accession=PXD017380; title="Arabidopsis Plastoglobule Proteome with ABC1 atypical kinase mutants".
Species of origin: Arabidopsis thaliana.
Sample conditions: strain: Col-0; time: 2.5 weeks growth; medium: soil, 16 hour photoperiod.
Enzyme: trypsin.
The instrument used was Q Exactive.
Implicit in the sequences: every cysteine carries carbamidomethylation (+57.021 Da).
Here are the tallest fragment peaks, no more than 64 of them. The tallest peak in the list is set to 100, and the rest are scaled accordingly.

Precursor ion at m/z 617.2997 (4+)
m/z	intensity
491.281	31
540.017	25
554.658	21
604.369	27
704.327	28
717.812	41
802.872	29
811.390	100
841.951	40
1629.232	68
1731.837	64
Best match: KTDSIENSSHDGYLGEELSKEK
Probability: 0.60
Assignments:
491.281 → y4
604.369 → y5
717.812 → b13(2+)
802.872 → b15(2+)